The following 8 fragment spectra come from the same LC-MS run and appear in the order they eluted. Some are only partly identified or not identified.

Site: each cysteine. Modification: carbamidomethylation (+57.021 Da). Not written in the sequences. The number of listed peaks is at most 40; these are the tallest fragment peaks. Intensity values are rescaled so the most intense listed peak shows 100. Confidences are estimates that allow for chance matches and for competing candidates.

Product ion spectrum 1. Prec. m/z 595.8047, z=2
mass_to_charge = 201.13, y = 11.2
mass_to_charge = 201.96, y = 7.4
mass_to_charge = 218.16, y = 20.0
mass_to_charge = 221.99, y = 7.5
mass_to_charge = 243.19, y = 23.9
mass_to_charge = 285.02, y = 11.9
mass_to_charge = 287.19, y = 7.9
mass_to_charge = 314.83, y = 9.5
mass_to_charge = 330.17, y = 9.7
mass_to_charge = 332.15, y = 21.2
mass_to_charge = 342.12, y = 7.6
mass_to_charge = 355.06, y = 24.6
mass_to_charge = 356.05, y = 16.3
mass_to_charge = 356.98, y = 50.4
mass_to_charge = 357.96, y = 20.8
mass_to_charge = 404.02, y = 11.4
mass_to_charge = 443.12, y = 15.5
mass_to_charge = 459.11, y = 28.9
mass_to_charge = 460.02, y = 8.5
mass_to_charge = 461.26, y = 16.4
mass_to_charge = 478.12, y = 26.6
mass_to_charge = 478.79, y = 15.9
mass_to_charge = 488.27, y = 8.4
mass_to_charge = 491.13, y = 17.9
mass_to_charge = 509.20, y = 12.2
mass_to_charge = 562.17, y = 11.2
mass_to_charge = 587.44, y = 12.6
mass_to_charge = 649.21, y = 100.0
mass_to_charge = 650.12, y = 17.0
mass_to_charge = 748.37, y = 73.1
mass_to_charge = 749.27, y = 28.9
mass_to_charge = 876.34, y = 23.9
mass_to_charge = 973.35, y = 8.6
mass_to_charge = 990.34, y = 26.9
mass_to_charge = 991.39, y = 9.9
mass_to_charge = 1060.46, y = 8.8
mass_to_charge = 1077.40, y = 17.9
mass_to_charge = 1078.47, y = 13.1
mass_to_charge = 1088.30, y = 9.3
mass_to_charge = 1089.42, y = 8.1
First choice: LSNQVSTGGEAK
Conf.: 99%
Explained intensity: 55%; Bond coverage: 9 of 11; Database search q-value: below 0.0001
Fragment matches: 201.13 -> b(2), 218.16 -> y(2), 287.19 -> a(3), 314.83 -> b(3), 404.02 -> y(4), 443.12 -> b(4), 461.26 -> y(5), 562.17 -> y(6), 649.21 -> y(7), 650.12 -> y(7) isotope, 748.37 -> y(8), 749.27 -> y(8) isotope, 876.34 -> y(9), 973.35 -> b(10), 990.34 -> y(10), 991.39 -> y(10) isotope, 1060.46 -> y(11)-NH3, 1077.40 -> y(11), 1078.47 -> y(11) isotope

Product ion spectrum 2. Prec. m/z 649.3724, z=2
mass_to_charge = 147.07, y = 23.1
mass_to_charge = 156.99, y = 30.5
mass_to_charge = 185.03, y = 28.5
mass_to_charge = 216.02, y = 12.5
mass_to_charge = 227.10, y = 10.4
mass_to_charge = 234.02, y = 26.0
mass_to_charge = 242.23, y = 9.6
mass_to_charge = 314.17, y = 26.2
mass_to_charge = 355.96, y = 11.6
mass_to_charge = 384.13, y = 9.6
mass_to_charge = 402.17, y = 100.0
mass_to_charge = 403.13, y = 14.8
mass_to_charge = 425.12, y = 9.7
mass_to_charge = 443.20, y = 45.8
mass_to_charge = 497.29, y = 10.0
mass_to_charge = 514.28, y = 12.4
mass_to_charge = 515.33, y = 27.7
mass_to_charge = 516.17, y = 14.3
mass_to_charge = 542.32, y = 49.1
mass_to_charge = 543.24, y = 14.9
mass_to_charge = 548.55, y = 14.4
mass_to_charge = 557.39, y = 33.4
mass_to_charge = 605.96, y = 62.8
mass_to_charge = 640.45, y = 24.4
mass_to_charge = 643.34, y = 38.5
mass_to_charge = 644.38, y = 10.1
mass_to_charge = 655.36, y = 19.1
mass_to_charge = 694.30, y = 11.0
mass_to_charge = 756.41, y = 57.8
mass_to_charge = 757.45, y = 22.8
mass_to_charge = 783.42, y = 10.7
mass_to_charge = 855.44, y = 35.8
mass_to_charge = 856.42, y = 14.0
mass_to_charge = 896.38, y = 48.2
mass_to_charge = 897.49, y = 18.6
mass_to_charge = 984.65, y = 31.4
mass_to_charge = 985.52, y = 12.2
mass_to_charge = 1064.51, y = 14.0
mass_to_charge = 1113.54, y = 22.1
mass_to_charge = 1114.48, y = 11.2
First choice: SPEEVIKIPASK
Conf.: 99%
Explained intensity: 93%; Bond coverage: 10 of 11; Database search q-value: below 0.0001
Fragment matches: 147.07 -> y(1), 156.99 -> a(2), 185.03 -> b(2), 216.02 -> y(2)-H2O, 234.02 -> y(2), 314.17 -> b(3), 384.13 -> y(4)-H2O, 402.17 -> y(4), 403.13 -> y(4) isotope, 425.12 -> b(4)-H2O, 443.20 -> b(4), 497.29 -> y(5)-H2O or b(9)^2+, 514.28 -> a(5), 515.33 -> y(5), 542.32 -> b(5), 543.24 -> b(5) isotope, 557.39 -> y(10)^2+, 605.96 -> y(11)^2+, 640.45 -> precursor-H2O^2+, 643.34 -> y(6), 644.38 -> y(6) isotope, 655.36 -> b(6), 756.41 -> y(7), 757.45 -> y(7) isotope, 783.42 -> b(7), 855.44 -> y(8), 856.42 -> y(8) isotope, 896.38 -> b(8), 897.49 -> b(8) isotope, 984.65 -> y(9), 985.52 -> y(9) isotope, 1064.51 -> b(10), 1113.54 -> y(10), 1114.48 -> y(10) isotope

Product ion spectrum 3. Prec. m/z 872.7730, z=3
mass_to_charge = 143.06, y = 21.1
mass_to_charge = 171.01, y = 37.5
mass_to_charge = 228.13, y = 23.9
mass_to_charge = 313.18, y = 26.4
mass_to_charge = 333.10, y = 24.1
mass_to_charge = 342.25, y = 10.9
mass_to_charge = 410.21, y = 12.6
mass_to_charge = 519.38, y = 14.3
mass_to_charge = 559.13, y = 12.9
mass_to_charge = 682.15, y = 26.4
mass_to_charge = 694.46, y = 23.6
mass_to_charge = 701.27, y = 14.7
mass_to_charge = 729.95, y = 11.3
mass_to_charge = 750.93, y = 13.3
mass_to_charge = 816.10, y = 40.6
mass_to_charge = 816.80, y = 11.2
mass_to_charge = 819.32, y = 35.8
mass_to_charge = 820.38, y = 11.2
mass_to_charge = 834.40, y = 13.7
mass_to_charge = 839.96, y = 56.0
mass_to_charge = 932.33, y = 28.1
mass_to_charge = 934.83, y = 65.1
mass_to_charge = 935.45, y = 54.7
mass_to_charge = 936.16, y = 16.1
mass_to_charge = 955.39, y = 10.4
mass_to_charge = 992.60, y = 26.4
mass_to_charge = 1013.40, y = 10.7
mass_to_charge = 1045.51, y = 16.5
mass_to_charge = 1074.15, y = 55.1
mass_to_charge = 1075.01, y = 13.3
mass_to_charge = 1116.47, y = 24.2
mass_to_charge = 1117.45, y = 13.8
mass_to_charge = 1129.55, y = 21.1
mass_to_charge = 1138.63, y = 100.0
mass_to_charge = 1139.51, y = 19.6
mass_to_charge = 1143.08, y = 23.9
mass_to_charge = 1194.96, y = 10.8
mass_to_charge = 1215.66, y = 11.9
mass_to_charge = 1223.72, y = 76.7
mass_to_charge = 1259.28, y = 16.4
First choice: VAGIEYDPNRSANIALLHYADGEK
Conf.: 99%
Explained intensity: 76%; Bond coverage: 14 of 23; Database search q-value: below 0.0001
Fragment matches: 143.06 -> a(2), 171.01 -> b(2), 228.13 -> b(3), 313.18 -> a(4), 333.10 -> y(3), 410.21 -> y(7)^2+, 682.15 -> y(6), 694.46 -> b(13)^2+, 750.93 -> b(14)^2+, 816.10 -> y(22)^3+, 819.32 -> y(7), 820.38 -> y(7) isotope, 839.96 -> y(23)^3+, 932.33 -> y(8), 934.83 -> y(17)^2+, 992.60 -> y(18)^2+, 1045.51 -> y(9), 1074.15 -> y(19)^2+, 1116.47 -> y(10), 1117.45 -> y(10) isotope, 1129.55 -> y(20)-H2O^2+, 1138.63 -> y(20)^2+, 1194.96 -> y(21)^2+, 1223.72 -> y(22)^2+, 1259.28 -> y(23)^2+

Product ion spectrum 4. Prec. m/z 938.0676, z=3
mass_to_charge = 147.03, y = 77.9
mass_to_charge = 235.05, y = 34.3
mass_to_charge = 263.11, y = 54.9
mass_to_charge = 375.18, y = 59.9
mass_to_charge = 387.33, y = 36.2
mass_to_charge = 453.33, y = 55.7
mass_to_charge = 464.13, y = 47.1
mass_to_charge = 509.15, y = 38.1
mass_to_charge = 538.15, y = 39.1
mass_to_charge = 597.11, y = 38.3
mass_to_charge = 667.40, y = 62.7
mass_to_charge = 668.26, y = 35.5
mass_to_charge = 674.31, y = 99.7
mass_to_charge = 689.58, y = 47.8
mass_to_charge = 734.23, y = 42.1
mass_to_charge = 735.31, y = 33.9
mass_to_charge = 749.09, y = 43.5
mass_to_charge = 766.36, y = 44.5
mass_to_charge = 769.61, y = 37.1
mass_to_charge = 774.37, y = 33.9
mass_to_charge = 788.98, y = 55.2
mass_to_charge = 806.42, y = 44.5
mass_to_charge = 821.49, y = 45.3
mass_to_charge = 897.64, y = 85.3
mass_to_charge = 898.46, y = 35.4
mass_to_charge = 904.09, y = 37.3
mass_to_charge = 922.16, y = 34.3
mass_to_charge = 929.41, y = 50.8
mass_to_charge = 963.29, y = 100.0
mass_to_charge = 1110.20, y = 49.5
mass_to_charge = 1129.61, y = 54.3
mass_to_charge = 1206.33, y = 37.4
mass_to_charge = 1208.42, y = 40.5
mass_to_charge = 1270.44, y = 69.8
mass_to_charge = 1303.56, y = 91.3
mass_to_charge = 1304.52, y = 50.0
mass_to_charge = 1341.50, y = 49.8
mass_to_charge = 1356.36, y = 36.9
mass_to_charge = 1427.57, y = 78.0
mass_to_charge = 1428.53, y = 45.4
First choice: GDNTGGM[Oxidation]GTYSPNLQGDAYYSEIEEK
Conf.: 60%
Fragment matches: 147.03 -> y(1), 734.23 -> y(6), 922.16 -> y(16)^2+, 1303.56 -> y(11), 1304.52 -> y(11) isotope

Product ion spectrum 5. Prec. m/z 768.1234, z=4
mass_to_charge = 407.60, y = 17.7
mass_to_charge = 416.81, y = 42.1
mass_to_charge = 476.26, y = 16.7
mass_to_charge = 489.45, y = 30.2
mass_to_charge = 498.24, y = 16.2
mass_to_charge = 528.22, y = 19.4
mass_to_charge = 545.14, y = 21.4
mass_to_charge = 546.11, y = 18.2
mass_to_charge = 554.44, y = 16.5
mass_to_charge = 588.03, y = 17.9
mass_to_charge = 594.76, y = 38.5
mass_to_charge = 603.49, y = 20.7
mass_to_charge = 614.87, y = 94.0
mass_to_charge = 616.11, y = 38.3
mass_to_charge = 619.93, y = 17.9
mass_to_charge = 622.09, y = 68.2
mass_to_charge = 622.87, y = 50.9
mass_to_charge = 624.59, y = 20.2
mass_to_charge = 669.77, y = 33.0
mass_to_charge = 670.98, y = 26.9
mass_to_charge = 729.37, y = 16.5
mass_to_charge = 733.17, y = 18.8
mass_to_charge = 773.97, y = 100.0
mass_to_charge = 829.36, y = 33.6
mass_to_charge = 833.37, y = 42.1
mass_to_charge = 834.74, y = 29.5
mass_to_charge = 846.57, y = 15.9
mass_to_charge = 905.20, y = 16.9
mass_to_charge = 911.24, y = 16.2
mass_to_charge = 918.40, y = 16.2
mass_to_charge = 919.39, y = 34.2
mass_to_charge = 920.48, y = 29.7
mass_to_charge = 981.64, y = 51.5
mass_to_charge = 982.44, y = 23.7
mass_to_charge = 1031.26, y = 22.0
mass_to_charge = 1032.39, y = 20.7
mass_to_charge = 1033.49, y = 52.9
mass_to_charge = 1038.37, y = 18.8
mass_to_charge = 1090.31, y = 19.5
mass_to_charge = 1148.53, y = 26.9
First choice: EHVETVHYLPMNDSVGLDSIYAHDSLK
Conf.: 90%
Explained intensity: 23%; Bond coverage: 8 of 26; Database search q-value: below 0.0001
Fragment matches: 416.81 -> b(7)^2+, 498.24 -> b(8)^2+, 603.49 -> b(10)^2+, 833.37 -> y(7), 905.20 -> b(16)^2+, 981.64 -> y(18)^2+, 1033.49 -> y(9), 1038.37 -> y(19)^2+, 1148.53 -> y(10)

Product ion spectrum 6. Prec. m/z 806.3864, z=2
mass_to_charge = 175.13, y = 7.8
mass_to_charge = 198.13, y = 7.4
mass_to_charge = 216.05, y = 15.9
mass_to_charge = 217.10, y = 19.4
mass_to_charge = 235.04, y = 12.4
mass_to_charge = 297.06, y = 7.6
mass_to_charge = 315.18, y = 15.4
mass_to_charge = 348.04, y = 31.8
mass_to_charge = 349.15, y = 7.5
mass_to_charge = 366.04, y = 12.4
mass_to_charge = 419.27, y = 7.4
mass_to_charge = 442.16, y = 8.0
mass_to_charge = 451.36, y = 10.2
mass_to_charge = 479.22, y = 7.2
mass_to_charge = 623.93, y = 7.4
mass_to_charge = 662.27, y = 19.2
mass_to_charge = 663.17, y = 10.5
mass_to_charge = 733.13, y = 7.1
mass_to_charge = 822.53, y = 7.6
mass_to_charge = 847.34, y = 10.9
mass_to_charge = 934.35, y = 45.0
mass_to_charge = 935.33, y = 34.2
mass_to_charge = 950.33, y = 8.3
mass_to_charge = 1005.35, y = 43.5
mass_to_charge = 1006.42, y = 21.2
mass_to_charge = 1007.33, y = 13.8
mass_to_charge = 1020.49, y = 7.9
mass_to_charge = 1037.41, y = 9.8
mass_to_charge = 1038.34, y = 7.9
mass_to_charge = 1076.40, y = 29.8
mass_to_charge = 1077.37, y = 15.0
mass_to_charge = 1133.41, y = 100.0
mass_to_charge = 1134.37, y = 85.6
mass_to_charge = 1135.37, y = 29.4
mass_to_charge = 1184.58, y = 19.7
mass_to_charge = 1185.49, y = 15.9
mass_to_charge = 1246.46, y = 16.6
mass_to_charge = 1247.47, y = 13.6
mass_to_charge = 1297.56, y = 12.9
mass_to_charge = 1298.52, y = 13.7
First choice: FSMIGAASNAGGEMLR
Conf.: 99%
Explained intensity: 73%; Bond coverage: 11 of 15; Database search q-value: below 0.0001
Fragment matches: 175.13 -> y(1), 217.10 -> b(2)-H2O, 235.04 -> b(2), 348.04 -> b(3)-H2O, 366.04 -> b(3), 419.27 -> y(3), 479.22 -> b(4), 623.93 -> y(13)^2+, 662.27 -> y(6), 663.17 -> y(6) isotope, 733.13 -> y(7), 847.34 -> y(8), 934.35 -> y(9), 935.33 -> y(9) isotope, 950.33 -> b(10), 1005.35 -> y(10), 1006.42 -> y(10) isotope, 1076.40 -> y(11), 1077.37 -> y(11) isotope, 1133.41 -> y(12), 1134.37 -> y(12) isotope, 1246.46 -> y(13), 1247.47 -> y(13) isotope

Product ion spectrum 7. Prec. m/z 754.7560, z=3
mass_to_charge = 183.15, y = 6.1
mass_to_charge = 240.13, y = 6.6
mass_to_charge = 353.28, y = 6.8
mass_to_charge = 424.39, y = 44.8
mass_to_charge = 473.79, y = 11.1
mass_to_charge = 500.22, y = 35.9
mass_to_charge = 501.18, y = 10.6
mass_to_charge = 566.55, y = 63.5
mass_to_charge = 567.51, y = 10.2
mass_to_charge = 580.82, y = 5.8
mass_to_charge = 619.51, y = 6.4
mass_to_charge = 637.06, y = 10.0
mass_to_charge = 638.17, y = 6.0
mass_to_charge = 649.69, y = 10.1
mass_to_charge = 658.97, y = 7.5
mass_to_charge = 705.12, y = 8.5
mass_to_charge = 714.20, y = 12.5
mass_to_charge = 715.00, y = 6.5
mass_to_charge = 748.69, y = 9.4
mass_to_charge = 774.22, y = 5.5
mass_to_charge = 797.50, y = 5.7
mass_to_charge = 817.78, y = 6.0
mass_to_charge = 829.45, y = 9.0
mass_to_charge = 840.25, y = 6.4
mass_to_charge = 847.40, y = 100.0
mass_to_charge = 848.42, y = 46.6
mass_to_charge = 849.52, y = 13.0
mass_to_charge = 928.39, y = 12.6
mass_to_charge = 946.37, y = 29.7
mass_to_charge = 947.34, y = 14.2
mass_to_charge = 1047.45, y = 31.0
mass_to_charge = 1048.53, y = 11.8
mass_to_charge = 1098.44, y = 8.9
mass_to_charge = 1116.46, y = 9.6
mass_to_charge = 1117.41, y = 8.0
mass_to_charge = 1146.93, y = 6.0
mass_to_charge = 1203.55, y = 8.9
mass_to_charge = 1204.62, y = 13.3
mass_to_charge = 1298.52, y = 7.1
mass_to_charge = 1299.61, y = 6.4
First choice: EFKLEEAVLGVTVPLHPGAQK
Conf.: 90%
Explained intensity: 62%; Bond coverage: 6 of 20; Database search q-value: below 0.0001
Fragment matches: 424.39 -> b(7)^2+ or y(8)^2+, 473.79 -> b(8)^2+ or y(9)^2+, 500.22 -> y(5), 637.06 -> y(6), 649.69 -> b(12)-H2O^2+ or y(13)-H2O^2+, 748.69 -> precursor-H2O^3+, 829.45 -> y(8)-H2O, 847.40 -> y(8), 848.42 -> y(8) isotope, 928.39 -> b(8)-H2O or y(9)-H2O, 946.37 -> b(8) or y(9), 1047.45 -> y(10), 1048.53 -> y(10) isotope, 1098.44 -> b(10)-H2O, 1116.46 -> b(10), 1117.41 -> b(10) isotope, 1203.55 -> y(12)

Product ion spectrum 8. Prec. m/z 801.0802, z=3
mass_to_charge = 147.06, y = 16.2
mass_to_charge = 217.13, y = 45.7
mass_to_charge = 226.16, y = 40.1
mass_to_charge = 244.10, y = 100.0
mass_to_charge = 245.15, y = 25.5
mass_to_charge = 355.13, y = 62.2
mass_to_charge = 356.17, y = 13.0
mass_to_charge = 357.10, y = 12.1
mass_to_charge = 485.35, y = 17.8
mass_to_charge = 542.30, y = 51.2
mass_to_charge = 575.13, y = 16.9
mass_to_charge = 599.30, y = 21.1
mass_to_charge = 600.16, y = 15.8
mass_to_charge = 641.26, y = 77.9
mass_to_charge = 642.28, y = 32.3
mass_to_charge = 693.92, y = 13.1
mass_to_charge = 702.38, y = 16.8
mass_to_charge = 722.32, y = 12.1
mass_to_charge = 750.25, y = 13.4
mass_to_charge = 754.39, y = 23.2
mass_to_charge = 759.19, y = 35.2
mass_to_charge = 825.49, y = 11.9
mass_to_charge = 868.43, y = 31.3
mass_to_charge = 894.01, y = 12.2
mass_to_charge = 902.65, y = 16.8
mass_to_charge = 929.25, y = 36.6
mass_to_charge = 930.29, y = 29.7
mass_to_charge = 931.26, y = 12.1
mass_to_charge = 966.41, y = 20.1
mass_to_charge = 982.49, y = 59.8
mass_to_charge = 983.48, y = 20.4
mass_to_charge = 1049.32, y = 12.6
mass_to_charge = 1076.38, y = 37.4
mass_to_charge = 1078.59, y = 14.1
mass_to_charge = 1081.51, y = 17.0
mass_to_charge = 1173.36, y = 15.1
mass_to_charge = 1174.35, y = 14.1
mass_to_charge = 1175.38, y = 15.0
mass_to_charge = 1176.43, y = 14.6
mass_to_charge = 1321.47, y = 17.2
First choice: MIPQEPGAGYEFVNNIVGGAIPK
Conf.: 99%
Explained intensity: 56%; Bond coverage: 12 of 22; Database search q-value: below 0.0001
Fragment matches: 147.06 -> y(1), 217.13 -> a(2), 226.16 -> y(2)-H2O, 244.10 -> y(2), 485.35 -> y(5), 542.30 -> y(6), 599.30 -> b(5), 641.26 -> y(7), 642.28 -> y(7) isotope, 754.39 -> y(8), 868.43 -> y(9), 966.41 -> y(19)^2+, 982.49 -> y(10), 983.48 -> y(10) isotope, 1081.51 -> y(11), 1173.36 -> b(11), 1174.35 -> b(11) isotope

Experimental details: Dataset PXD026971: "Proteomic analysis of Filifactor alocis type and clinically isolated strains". Sample from Filifactor alocis. Sample details: material: cells; medium: fastidious anaerobe agar; time: 3 days; extract: tryptic digest (PreOmics iST). Proteolysis: trypsin. Instrument: Orbitrap Fusion, HCD. Fragment tolerance: 0.5 m/z.